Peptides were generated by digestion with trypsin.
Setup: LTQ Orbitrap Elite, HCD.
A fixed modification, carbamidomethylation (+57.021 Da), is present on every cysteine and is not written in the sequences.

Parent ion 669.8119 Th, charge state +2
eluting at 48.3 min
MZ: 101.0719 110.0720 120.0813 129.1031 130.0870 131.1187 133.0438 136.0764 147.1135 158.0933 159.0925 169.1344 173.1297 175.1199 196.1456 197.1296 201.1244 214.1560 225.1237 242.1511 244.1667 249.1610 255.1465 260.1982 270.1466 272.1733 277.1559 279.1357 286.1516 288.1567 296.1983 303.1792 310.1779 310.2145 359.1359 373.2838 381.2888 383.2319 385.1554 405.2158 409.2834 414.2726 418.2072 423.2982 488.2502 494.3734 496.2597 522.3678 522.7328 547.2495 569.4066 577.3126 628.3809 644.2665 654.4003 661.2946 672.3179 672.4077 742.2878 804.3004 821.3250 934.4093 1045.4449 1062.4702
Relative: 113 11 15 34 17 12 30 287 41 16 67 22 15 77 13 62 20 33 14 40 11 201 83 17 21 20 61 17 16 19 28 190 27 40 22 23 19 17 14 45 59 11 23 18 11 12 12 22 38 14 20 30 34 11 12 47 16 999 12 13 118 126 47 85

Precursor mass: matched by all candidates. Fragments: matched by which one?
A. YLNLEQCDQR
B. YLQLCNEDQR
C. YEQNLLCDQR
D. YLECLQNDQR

B
b and y ions with a match: 5 for A, 10 for B, 3 for C and 5 for D.

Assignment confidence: 0.99
Peak identities: 136.0764 (Y immonium), 249.1610 (a2), 303.1792 (y2), 934.4093 (y7), 821.3250 (y6), 101.0719 (Q immonium), 1062.4702 (y8), 175.1199 (y1), 277.1559 (b2), 1045.4449 (y8-NH3), 661.2946 (y5), 405.2158 (b3), 522.7328 (y8-H2O++), 133.0438 (C(cam) immonium), 418.2072 (y3), 286.1516 (y2-NH3), 158.0933 (y1-NH3), 547.2495 (y4), 804.3004 (y6-NH3), 644.2665 (y5-NH3)